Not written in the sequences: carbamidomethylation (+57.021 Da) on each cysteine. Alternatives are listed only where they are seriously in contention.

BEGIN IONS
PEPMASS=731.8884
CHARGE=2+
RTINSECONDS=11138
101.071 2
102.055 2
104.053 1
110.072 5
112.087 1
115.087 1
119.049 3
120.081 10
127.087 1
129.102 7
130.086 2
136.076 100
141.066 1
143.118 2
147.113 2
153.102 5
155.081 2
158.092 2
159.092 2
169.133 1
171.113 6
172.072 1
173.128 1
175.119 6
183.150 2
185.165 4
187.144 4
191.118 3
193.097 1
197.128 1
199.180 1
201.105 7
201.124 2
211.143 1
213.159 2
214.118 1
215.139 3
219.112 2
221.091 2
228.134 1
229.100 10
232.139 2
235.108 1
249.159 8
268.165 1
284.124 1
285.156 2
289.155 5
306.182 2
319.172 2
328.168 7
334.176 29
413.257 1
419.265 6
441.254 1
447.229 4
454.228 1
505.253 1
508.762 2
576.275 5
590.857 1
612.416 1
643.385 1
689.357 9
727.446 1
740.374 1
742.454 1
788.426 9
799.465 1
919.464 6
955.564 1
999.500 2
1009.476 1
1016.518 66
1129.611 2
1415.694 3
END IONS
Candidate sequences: {"LGYIPMVIEQSGR": 0.99}
Modifications: none
Precursor mass error: -1.9 ppm
Intensity explained: 75%
Cleavages seen: 11 of 12
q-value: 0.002
Protein match: ATP-dependent Clp protease proteolytic subunit (clpP, Q7WK83)
Species: Bordetella bronchiseptica
Specificity: one end was not made by the enzyme
Stretches of unproven order: L1-G2
Matched peaks: 101.071 [Imm-Q], 102.055 [Imm-E], 104.053 [Imm-M], 112.087 [Imm-R-NH3], 136.076 [Imm-Y], 143.118 [a2], 153.102 [b2-H2O], 158.092 [y1-NH3], 171.113 [b2], 175.119 [y1], 183.150 [int IP-CO], 185.165 [int VI-CO], 193.097 [int GY-CO], 201.105 [int PM-CO], 211.143 [int IP], 213.159 [int VI], 221.091 [int GY], 229.100 [int PM], 232.139 [y2], 306.182 [a3], 319.172 [y3], 328.168 [int PMV], 334.176 [b3], 441.254 [int IPMV], 447.229 [y4], 508.762 [y9++], 576.275 [y5], 689.357 [y6], 788.426 [y7], 919.464 [y8], 999.500 [y9-NH3], 1016.518 [y9], 1129.611 [y10]

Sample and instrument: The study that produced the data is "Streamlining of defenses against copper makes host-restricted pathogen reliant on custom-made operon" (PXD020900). The sample under study is from Bordetella bronchiseptica. Conditions of this sample: material: cells; medium: Stainer-Scholte medium. Peptides were produced with trypsin as the protease. Acquisition was done on Q Exactive.